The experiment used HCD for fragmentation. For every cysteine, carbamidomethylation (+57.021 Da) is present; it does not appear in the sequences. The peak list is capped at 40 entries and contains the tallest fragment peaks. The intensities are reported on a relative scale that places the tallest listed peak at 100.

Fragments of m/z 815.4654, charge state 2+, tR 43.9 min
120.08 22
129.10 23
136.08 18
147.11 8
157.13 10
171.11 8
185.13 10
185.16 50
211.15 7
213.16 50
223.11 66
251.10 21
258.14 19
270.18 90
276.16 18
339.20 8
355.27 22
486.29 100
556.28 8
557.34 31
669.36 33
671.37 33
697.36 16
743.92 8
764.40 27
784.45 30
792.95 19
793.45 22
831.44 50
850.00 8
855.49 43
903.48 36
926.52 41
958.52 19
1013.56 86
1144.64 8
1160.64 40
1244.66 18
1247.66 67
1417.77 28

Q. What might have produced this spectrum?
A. VLGLSFSAALNAPIEK
Estimated confidence: 99%
Alternative assignments: nothing close

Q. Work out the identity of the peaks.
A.
ion	m/z
y1	147.11
y2	276.16
y4	486.29
y5	557.34
y6	671.37
y7	784.45
y8	855.49
y9	926.52
y10	1013.56
y11	1160.64
y12	1247.66
y14	1417.77
b2	213.16
b3	270.18
b12	1144.64
y1-H2O	129.10
y2-H2O	258.14
a2	185.16
internal AL-CO	157.13
internal LG	171.11
internal AL	185.13
internal PI	211.15
immonium F	120.08

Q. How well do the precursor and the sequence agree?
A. m/z calculated: 815.4642. Resulting error: +1.5 ppm.